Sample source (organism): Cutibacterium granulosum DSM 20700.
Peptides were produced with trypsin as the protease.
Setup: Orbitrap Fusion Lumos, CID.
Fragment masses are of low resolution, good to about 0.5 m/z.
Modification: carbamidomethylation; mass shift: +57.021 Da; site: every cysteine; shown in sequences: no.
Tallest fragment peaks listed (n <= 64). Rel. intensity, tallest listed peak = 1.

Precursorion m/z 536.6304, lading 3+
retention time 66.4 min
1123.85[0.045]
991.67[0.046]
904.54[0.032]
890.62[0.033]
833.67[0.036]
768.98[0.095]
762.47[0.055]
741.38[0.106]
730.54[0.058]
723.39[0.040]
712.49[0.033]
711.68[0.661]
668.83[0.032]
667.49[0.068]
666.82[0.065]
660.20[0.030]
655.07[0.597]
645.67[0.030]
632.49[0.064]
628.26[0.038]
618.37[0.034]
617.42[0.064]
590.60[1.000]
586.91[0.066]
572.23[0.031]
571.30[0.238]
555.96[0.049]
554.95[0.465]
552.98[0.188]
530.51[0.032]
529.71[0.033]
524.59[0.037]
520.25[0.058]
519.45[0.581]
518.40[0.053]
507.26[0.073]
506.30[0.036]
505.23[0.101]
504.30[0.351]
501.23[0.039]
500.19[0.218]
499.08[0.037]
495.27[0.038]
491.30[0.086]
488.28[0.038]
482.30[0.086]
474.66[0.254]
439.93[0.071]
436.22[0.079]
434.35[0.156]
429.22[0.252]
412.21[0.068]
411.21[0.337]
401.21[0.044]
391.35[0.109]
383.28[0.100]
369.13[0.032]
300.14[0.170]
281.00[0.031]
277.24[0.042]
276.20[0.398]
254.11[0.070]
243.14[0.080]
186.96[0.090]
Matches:
1) ADLEAAGLHLLLDTR (99%)
Elemental formula: C70H118N20O23; Monoisotopic mass: 1606.8679 Da; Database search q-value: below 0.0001; Protein match: CoA-disulfide reductase (L860_12635, A0A9X5LRM2); Organism: Cutibacterium granulosum; Stretches of unproven order: T14-R15
Identified fragments: 276.20 (y2); 391.35 (y3); 504.30 (y4); 617.42 (y5); 730.54 (y6); 434.35 (y7++); 519.45 (y9++); 554.95 (y10++); 590.60 (y11++); 655.07 (y12++); 711.68 (y13++); 474.66 (y13+++); 768.98 (y14++); 186.96 (b2); 300.14 (b3); 429.22 (b4); 500.19 (b5); 571.30 (b6); 628.26 (b7); 741.38 (b8); 439.93 (b9++); 991.67 (b10); 552.98 (b11++); 666.82 (b13++); 411.21 (b4-H2O); 723.39 (b8-H2O); 401.21 (a4); 412.21 (b4-H2O M+1); 501.23 (b5 M+1); 505.23 (y4 M+1); 572.23 (b6 M+1); 618.37 (y5 M+1)